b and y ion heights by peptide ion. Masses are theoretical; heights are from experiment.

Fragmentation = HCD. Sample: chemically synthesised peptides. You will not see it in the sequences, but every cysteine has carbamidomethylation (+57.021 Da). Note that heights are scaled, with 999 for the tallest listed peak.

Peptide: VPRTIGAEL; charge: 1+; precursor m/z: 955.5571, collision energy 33
• 824.462 → 999 b8,
• 759.436 → 529 y7,
• 353.230 → 450 b3,
• 856.489 → 280 y8,
• 695.420 → 190 b7,
• 454.277 → 180 b4,
• 567.361 → 100 b5,
• 603.335 → 100 y6,
• 624.383 → 90 b6

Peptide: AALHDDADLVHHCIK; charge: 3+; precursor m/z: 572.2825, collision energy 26
• 730.341 → 999 y12++,
• 661.812 → 699 y11++,
• 347.676 → 500 y5++,
• 694.345 → 390 y5,
• 809.342 → 370 b8,
• 453.753 → 360 y7++,
• 557.286 → 360 y4,
• 786.883 → 300 y13++,
• 922.427 → 270 b9,
• 784.867 → 240 b14++,
• 1021.495 → 210 b10,
• 147.113 → 200 y1,
• 728.325 → 190 b13++,
• 579.781 → 140 b11++,
• 393.224 → 120 b4,
• 546.785 → 120 y9++,
• 397.211 → 100 y6++,
• 420.228 → 100 y3,
• 604.298 → 80 y10++,
• 623.278 → 70 b6,
• 508.251 → 60 b5,
• 648.310 → 60 b12++,
• 793.414 → 60 y6,
• 256.166 → 50 b3,
• 260.197 → 40 y2,
• 405.175 → 40 b8++,
• 461.717 → 40 b9++,
• 822.402 → 30 y14++,
• 511.251 → 20 b10++,
• 1158.554 → 20 b11,
• 1207.589 → 20 y10,
• 1322.616 → 20 y11,
• 906.498 → 10 y7

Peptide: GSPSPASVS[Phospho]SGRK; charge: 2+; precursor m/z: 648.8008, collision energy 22
• 576.774 → 999 y11++,
• 484.732 → 300 y9++,
• 968.456 → 250 y9,
• 329.146 → 110 b4,
• 614.266 → 90 y5,
• 620.290 → 50 y12++,
• 683.336 → 50 b8,
• 800.366 → 50 y7,
• 1055.488 → 50 y10,
• 447.267 → 40 y4,
• 497.235 → 30 b6,
• 584.267 → 30 b7,
• 713.334 → 30 y6,
• 1152.541 → 30 y11,
• 850.334 → 20 b9,
• 145.061 → 10 b2

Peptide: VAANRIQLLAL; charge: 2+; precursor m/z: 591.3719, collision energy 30
• 866.521 → 999 b8,
• 433.764 → 759 b8++,
• 979.605 → 649 b9,
• 203.139 → 589 y2,
• 377.222 → 450 b7++,
• 753.437 → 440 b7,
• 132.102 → 260 y1,
• 490.306 → 210 b9++,
• 1050.642 → 200 b10,
• 171.113 → 190 b2,
• 1011.631 → 190 y9,
• 625.378 → 140 b6,
• 242.150 → 90 b3,
• 512.294 → 90 b5,
• 316.223 → 70 y3,
• 1082.668 → 70 y10,
• 525.825 → 50 b10++,
• 940.594 → 50 y8,
• 429.307 → 30 y4,
• 557.366 → 20 y5,
• 826.551 → 20 y7

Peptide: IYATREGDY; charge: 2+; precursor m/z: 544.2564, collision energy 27
• 811.358 → 999 y7,
• 974.421 → 400 y8,
• 277.155 → 230 b2,
• 740.321 → 130 y6,
• 182.081 → 40 y1,
• 906.432 → 40 b8,
• 487.714 → 30 y8++,
• 348.192 → 20 b3,
• 639.273 → 20 y5

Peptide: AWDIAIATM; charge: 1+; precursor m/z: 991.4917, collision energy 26
• 557.272 → 999 b5,
• 670.356 → 529 b6,
• 373.151 → 390 b3,
• 741.393 → 310 b7,
• 486.235 → 300 b4,
• 842.441 → 140 b8,
• 251.106 → 60 y2,
• 258.124 → 60 b2,
• 506.264 → 60 y5,
• 322.143 → 30 y3,
• 435.227 → 30 y4,
• 619.348 → 20 y6

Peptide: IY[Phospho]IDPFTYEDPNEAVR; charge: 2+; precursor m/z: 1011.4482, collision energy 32
• 357.121 → 999 b2,
• 685.363 → 879 y6,
• 1437.664 → 619 y12,
• 585.232 → 509 b4,
• 1092.496 → 360 y9,
• 1193.543 → 320 y10,
• 929.432 → 230 y8,
• 470.205 → 200 b3,
• 800.390 → 190 y7,
• 1552.691 → 140 y13,
• 719.336 → 120 y12++,
• 1093.464 → 120 b8,
• 1340.612 → 100 y11,
• 345.224 → 70 y3,
• 175.119 → 60 y1,
• 1665.776 → 50 y14,
• 829.353 → 40 b6,
• 274.187 → 20 y2,
• 474.267 → 20 y4,
• 776.849 → 10 y13++

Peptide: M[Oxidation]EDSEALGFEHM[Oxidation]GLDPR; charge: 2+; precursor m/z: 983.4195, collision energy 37
• 272.172 → 999 y2,
• 175.119 → 120 y1,
• 277.085 → 40 b2,
• 392.112 → 40 b3,
• 479.144 → 20 b4,
• 1174.531 → 20 y10

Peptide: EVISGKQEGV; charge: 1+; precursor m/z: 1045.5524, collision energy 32
• 742.409 → 999 b7,
• 704.357 → 929 y7,
• 871.452 → 779 b8,
• 229.118 → 609 b2,
• 617.325 → 579 y6,
• 560.304 → 440 y5,
• 817.441 → 420 y8,
• 342.202 → 280 b3,
• 432.209 → 260 y4,
• 614.351 → 260 b6,
• 928.473 → 240 b9,
• 429.234 → 210 b4,
• 175.108 → 100 y2,
• 486.256 → 100 b5